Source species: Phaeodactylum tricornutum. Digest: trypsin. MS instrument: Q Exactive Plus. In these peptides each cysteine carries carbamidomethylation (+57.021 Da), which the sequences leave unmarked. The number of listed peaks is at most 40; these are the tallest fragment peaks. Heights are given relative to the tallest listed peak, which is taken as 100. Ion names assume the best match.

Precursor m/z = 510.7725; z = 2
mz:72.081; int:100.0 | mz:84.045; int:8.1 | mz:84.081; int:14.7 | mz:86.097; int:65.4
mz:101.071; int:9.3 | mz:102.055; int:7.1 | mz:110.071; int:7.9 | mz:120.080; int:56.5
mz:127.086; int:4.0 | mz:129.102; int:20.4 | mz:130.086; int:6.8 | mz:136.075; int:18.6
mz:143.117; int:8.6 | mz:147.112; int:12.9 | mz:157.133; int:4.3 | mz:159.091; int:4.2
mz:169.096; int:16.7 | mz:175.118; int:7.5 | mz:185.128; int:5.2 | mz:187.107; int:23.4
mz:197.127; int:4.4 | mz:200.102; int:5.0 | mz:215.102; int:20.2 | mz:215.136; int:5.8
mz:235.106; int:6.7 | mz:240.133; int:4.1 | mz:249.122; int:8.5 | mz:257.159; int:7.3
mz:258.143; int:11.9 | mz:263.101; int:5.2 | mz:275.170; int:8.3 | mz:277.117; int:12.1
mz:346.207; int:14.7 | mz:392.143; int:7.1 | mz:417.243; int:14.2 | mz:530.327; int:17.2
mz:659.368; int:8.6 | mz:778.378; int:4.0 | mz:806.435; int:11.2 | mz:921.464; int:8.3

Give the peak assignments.
147.112 y1 +K | 275.170 y2 +Q | 346.207 y3 +A | 417.243 y4 +A | 530.327 y5 +L | 659.368 y6 +E | 806.435 y7 +F | 921.464 y8 +D | 215.102 b2 +VD | 129.102 y1-18 | 130.086 y1-17 | 257.159 y2-18 | 258.143 y2-17 | 187.107 a2 | 157.133 LA-28 internal | 185.128 LA internal | 200.102 AQ internal | 235.106 DF-28 internal | 249.122 FE-28 internal | 263.101 DF internal | 277.117 FE internal | 392.143 DFE internal | 72.081 Imm-V | 84.045 Imm-E-18 | 84.081 Imm-K-17 | 86.097 Imm-L/I | 101.071 Imm-Q | 102.055 Imm-E | 120.080 Imm-F

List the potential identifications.
VDFELAAQK, 0.99